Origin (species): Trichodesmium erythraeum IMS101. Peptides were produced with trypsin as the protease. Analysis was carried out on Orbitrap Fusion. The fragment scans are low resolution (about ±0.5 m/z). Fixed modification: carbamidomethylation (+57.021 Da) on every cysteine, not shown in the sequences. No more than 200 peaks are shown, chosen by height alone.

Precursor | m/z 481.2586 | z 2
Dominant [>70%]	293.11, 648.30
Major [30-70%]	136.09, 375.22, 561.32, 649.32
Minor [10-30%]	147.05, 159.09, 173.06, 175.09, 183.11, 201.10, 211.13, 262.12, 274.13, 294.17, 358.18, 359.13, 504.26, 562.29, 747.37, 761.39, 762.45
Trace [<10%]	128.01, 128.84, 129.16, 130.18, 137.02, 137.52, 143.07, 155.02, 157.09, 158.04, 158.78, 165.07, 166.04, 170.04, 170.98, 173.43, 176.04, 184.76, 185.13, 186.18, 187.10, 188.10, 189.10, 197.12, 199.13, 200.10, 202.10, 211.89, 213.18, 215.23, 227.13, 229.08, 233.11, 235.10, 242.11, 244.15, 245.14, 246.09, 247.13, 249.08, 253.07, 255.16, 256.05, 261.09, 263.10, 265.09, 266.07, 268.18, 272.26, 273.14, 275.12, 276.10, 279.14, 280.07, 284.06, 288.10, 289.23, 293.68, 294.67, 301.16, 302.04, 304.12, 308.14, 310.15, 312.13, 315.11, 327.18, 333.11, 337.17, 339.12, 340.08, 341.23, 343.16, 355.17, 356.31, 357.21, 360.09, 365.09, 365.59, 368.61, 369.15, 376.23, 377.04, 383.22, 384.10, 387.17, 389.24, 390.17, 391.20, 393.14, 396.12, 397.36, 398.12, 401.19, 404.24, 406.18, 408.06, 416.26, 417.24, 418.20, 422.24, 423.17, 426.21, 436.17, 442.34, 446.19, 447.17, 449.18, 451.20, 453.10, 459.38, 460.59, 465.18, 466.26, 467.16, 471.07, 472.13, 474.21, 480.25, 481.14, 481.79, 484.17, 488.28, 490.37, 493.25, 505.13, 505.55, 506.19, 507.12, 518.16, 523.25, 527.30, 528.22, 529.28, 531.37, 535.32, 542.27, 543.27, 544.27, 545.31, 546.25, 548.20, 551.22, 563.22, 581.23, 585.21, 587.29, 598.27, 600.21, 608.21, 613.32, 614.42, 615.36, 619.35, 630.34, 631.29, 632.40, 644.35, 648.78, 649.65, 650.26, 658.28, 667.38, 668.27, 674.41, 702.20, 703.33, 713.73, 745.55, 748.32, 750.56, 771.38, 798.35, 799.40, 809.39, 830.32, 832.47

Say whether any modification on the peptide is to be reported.
Modifications to report: none.

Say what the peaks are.
* 175.09 = y1+
* 262.12 = y2+
* 375.22 = y3+
* 561.32 = y4+
* 648.30 = y5+
* 761.39 = y6+
* 832.47 = y7+
* 201.10 = b2+
* 401.19 = b4+
* 587.29 = b5+
* 358.18 = y3-NH3+
* 183.11 = b2-H2O+
* 173.06 = a2+
* 159.09 = imm(W)
* 376.23 = y3+ 13C
* 562.29 = y4+ 13C

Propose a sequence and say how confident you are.
EAISWLSR [confident, 99%]

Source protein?
Holliday junction DNA helicase RuvA (Tery_0168, Q11A14), residues 108 to 115.

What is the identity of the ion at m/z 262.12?
Assignment for m/z 262.12: y2+, i.e. the last 2 residues (SR), charge 1+.

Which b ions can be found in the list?
b2, b4 and b5.